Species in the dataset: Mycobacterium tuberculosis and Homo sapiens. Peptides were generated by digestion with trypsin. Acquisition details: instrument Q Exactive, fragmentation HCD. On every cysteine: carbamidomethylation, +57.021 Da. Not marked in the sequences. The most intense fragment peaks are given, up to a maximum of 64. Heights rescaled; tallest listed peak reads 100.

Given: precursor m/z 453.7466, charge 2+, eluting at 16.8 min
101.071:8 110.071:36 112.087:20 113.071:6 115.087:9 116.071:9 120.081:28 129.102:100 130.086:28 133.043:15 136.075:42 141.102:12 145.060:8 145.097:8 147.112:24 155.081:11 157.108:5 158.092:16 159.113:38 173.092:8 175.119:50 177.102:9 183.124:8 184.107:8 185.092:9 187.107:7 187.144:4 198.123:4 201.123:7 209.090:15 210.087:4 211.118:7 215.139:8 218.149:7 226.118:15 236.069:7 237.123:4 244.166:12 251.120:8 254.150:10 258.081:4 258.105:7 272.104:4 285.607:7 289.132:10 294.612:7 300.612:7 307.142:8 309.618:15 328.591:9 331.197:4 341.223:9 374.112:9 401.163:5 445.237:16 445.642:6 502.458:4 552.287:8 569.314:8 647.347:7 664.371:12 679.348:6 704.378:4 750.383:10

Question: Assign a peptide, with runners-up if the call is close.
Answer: RAINNYR
Confidence: 0.99

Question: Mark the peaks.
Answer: 175.119 y1; 679.348 y5; 750.383 y6; 341.223 b3; 569.314 b5; 157.108 y1-H2O; 158.092 y1-NH3; 211.118 b2-NH3; 552.287 b5-NH3; 445.237 p-NH3²⁺; 112.087 R-NH3 immonium; 136.075 Y immonium